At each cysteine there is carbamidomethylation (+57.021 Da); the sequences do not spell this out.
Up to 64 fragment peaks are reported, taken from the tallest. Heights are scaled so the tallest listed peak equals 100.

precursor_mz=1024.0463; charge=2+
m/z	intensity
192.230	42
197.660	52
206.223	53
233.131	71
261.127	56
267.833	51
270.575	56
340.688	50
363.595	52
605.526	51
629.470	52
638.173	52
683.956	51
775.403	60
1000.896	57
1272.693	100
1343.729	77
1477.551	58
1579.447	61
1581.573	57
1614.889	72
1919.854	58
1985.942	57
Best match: M(ox)LTAGTLAGGQELLASWLAK
Estimated confidence: uncertain, 60%
Other contenders: other, uncertain, 40%
Precursor neutral mass: 2046.078 Da
Fragment matches:
- 233.131: a2
- 261.127: b2
- 775.403: b8
- 1272.693: y12
- 1343.729: y13
- 1614.889: y16

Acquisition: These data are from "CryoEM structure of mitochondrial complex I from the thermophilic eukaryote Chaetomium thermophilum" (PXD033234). organism=Thermochaetoides thermophila. Recorded for this sample: material: purified mitochondrial complex I. Proteolysis was carried out with trypsin. Tandem mass spectra were obtained on Orbitrap Fusion Lumos by means of HCD fragmentation.